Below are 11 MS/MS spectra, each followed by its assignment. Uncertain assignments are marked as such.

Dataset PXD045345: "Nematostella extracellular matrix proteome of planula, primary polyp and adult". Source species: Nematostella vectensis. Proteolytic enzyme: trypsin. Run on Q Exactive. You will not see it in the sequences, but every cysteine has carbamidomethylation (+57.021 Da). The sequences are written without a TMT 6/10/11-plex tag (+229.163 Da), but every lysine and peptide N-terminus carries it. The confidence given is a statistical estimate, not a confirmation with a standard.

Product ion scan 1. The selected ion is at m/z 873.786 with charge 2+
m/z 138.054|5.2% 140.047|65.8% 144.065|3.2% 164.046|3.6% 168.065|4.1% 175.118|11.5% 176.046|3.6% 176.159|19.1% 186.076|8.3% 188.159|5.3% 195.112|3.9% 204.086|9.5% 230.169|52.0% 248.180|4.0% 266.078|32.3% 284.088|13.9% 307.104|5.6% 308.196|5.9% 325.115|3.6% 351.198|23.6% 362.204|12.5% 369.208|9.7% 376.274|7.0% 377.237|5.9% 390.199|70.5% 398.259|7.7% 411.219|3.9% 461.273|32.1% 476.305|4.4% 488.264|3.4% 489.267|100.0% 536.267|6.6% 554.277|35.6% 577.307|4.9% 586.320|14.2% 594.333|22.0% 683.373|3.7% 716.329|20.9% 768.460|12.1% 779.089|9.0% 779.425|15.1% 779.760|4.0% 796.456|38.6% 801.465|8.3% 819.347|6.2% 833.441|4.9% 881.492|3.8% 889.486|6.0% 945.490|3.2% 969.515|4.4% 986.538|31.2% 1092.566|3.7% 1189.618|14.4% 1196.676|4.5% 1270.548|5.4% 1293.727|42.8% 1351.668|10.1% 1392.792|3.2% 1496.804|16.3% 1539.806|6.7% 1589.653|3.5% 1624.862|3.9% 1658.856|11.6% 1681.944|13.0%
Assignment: no peptide assigned
Neutral mass: 1745.557 Da

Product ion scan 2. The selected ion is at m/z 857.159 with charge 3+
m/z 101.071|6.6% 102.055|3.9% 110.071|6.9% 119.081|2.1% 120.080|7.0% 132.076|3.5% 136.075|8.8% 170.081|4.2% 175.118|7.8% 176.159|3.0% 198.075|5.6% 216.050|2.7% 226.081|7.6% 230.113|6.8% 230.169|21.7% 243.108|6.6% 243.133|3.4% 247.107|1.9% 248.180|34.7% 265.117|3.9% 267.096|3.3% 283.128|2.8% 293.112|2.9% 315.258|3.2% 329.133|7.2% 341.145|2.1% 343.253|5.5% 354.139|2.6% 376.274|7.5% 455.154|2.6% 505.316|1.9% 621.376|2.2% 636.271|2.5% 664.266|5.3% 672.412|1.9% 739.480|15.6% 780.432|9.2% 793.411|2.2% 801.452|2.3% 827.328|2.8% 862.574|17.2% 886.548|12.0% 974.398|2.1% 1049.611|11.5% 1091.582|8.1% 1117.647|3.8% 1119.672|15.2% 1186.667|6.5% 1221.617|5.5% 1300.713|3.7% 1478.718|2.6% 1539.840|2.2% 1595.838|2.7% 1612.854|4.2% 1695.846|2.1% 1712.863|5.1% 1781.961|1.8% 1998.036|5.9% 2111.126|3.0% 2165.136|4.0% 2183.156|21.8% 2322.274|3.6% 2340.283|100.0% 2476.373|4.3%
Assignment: no confident match
Neutral mass: 2568.455 Da

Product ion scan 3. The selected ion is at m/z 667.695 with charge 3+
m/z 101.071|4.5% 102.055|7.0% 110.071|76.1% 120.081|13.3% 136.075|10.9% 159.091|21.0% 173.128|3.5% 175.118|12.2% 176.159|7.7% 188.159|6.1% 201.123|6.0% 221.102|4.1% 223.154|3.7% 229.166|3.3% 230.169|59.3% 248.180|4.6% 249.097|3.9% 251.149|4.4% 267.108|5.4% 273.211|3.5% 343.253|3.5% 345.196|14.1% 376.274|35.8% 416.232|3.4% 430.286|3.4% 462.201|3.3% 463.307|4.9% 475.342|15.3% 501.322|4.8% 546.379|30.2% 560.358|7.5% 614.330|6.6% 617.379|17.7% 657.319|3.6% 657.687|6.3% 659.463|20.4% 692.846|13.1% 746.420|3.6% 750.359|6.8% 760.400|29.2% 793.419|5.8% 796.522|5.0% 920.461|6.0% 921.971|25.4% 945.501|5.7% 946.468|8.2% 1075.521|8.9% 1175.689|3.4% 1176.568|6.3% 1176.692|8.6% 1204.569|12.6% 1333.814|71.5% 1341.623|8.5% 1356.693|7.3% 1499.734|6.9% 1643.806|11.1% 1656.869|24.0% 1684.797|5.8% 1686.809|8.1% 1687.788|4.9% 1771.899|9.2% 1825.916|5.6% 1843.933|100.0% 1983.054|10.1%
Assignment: no confident match
Neutral mass: 2000.063 Da

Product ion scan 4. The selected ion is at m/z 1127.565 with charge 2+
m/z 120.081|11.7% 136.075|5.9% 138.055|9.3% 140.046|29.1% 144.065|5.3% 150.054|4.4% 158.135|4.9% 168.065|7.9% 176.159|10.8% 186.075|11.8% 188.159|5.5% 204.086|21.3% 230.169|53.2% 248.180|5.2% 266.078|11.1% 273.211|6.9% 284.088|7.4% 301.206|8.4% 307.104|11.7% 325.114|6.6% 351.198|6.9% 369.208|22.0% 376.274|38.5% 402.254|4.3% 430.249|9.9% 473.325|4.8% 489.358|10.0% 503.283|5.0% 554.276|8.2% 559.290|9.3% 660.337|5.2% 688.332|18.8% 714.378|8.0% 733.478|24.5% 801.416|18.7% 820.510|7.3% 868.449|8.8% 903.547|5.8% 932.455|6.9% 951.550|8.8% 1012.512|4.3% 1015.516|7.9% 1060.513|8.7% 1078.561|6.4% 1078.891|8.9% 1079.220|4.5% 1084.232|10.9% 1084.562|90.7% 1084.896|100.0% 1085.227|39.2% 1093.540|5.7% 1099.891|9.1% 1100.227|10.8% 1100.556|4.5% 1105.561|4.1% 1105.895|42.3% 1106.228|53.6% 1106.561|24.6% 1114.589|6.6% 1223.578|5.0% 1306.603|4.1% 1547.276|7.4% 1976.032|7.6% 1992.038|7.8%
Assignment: none found
Neutral mass: 2253.115 Da

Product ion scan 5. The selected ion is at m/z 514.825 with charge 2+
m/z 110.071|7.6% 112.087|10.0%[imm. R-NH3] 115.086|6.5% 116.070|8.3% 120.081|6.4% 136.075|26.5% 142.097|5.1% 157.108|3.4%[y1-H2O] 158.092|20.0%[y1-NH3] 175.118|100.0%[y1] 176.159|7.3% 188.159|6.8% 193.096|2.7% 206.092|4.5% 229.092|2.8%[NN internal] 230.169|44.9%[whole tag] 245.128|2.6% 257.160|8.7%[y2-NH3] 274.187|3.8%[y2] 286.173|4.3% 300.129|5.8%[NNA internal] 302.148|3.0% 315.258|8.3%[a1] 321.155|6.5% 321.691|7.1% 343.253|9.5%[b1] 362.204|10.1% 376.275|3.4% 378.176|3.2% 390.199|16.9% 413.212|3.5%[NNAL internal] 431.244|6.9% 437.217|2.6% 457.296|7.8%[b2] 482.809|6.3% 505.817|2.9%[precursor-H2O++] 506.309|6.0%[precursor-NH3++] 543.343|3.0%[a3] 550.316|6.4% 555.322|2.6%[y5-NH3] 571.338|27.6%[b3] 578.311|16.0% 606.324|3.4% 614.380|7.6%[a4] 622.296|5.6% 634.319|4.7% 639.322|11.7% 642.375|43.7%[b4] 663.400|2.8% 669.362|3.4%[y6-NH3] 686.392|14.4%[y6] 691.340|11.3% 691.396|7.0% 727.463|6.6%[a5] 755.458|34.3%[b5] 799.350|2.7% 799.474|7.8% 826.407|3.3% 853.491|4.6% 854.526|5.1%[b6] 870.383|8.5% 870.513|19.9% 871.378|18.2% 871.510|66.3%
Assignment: INNALVR
Confidence: 0.80
Neutral mass: 1027.635 Da

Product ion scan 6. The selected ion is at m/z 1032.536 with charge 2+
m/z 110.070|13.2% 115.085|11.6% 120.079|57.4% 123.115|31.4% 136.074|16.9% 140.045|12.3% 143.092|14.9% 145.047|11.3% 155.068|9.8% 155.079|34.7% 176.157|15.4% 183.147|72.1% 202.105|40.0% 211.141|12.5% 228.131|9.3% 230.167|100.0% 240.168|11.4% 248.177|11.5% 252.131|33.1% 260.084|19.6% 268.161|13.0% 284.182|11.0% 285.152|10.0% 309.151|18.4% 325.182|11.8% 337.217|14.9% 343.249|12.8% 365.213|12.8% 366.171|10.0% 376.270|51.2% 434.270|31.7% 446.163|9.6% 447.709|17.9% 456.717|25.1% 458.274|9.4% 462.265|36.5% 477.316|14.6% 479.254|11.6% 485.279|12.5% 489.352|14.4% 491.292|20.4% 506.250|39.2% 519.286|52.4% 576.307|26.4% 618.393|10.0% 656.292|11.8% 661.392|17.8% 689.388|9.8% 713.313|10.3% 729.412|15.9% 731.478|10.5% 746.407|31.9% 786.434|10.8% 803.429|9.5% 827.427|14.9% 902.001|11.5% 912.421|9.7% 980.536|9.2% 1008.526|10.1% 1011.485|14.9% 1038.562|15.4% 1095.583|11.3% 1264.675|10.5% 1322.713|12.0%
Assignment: not identified
Neutral mass: 2063.057 Da

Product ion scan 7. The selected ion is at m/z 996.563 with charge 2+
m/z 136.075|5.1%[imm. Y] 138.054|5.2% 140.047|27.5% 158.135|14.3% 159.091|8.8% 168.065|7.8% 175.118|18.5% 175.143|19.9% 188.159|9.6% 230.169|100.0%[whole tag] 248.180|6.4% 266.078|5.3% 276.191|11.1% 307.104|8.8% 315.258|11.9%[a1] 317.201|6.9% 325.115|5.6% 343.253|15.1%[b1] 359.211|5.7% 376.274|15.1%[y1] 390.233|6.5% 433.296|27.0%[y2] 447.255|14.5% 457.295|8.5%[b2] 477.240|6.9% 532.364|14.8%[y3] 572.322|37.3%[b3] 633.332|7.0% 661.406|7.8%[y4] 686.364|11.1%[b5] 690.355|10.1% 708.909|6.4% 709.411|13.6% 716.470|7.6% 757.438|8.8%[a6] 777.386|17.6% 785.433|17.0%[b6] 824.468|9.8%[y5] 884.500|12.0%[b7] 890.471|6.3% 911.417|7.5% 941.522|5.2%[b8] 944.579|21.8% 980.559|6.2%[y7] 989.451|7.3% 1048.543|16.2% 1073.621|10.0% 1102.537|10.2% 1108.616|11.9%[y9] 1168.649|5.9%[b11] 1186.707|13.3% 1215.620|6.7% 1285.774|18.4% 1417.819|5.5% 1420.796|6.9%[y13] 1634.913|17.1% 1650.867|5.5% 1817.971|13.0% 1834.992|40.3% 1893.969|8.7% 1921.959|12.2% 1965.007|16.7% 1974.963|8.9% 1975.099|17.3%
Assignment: INDGGVVGAGVYEVGK
Confidence: 0.99
Calculated mass: 1991.1093 Da
Intensity explained: 40%
Taxon: Nematostella vectensis
Neutral mass: 1991.111 Da

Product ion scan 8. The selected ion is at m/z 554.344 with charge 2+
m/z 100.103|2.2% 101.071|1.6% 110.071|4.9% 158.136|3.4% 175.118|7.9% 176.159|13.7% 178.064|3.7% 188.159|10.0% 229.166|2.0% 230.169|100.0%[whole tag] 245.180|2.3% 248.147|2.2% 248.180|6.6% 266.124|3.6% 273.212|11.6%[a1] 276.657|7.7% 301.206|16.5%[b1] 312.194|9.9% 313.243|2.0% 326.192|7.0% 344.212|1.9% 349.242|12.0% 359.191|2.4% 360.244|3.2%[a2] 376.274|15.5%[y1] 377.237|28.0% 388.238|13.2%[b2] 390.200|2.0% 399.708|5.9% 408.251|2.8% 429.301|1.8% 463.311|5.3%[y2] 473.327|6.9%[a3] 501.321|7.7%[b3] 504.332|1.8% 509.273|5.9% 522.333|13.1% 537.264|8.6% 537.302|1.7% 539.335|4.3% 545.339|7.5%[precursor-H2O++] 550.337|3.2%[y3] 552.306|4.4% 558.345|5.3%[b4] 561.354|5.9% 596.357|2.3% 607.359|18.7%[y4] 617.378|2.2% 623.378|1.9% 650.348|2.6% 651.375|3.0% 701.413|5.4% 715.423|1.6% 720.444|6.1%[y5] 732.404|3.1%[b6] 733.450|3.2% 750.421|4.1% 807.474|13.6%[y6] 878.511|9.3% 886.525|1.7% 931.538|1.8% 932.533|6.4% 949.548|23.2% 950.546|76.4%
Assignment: ASIGSSK
Confidence: 0.95
Calculated mass: 1106.6701 Da
Intensity explained: 41%
Taxon: Nematostella vectensis
Neutral mass: 1106.673 Da

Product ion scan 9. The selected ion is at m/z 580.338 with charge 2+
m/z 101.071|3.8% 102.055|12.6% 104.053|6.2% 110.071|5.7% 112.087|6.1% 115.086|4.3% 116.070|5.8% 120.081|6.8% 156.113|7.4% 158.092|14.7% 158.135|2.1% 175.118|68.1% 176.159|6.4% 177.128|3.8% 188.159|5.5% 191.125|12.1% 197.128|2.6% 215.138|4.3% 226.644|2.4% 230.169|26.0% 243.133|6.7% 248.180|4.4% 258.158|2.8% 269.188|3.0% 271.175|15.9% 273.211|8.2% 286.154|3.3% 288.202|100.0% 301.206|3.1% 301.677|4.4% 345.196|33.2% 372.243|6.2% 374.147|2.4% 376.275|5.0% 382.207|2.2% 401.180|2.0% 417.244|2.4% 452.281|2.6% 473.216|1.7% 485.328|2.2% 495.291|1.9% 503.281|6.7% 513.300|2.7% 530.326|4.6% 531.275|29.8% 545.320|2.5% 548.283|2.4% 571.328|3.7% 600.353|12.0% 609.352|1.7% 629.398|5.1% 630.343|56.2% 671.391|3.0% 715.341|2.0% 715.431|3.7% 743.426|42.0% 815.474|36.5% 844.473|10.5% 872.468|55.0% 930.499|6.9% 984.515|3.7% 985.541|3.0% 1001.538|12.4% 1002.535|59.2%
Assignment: unassigned
Neutral mass: 1158.661 Da

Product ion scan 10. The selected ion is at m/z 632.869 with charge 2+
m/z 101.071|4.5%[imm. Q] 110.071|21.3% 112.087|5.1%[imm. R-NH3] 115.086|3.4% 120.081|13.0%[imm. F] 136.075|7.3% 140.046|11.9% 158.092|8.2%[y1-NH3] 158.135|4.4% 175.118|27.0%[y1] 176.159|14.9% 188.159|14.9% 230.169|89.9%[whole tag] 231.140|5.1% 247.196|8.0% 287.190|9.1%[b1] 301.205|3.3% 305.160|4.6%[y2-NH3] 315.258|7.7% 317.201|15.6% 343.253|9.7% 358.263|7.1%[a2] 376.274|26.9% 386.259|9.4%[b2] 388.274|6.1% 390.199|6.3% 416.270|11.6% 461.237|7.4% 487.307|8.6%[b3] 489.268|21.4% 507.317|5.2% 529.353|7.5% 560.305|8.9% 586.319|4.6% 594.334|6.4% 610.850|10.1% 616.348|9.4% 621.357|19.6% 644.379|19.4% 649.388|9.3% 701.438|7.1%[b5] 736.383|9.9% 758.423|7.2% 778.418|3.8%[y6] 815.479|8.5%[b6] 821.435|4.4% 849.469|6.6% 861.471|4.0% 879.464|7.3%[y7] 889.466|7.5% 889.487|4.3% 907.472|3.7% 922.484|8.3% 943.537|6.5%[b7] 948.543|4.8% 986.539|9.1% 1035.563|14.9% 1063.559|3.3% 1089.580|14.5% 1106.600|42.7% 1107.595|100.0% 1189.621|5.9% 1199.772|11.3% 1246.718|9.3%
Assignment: GVTLTNQFR
Confidence: 0.85
Calculated mass: 1263.7138 Da
Intensity explained: 28%
Taxon: Nematostella vectensis
Neutral mass: 1263.723 Da

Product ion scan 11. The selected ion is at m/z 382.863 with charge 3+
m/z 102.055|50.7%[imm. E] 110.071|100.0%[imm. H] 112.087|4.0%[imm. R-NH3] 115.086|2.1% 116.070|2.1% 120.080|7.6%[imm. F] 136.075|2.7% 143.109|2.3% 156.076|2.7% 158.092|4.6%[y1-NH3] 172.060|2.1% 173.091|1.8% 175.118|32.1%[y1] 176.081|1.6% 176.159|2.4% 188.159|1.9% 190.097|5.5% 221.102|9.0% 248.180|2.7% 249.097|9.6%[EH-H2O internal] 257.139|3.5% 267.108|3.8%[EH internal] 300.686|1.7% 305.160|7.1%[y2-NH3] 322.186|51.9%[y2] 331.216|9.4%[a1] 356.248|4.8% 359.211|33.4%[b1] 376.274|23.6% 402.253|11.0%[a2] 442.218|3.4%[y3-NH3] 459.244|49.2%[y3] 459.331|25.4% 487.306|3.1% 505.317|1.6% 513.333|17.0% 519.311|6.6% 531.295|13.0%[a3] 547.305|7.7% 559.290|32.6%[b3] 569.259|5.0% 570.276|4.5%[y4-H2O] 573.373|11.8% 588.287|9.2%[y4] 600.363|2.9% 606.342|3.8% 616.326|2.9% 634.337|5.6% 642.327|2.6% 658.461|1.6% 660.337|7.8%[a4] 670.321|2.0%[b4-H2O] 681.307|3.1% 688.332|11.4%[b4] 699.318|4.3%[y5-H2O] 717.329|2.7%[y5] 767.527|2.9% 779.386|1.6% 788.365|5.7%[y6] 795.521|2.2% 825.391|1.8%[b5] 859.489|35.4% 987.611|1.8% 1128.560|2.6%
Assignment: EAEEHFR
Confidence: 0.98
Calculated mass: 1145.5668 Da
Intensity explained: 68%
Taxon: Nematostella vectensis
Neutral mass: 1145.567 Da